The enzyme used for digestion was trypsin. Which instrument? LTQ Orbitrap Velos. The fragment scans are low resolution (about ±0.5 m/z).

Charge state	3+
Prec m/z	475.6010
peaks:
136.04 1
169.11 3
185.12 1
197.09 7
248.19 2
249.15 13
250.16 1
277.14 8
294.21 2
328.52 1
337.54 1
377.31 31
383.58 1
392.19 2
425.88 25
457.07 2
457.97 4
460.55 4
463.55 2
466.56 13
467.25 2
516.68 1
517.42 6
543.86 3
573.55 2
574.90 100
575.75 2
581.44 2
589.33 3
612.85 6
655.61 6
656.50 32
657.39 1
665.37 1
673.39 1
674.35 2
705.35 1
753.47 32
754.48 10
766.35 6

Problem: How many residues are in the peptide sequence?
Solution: It has 12 residues.

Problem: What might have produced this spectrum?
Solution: IYDLNK[Label:2H(4)]PEAEPK[Label:2H(4)]
Conf.: near certain, 99%

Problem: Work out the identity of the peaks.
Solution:
248.19 y2
249.15 a2
277.14 b2
377.31 y3
392.19 b3
517.42 y9++
574.90 y10++
589.33 b10++
656.50 y11++

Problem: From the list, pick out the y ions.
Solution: y2, y3, y9, y10 and y11.

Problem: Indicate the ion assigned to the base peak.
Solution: That's y10++ at m/z 574.90, in other words the last 10 residues (DLNKPEAEPK), charge 2+.

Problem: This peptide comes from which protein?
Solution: Serine-threonine kinase receptor-associated protein (STRAP, Q9Y3F4), residues 126 to 137.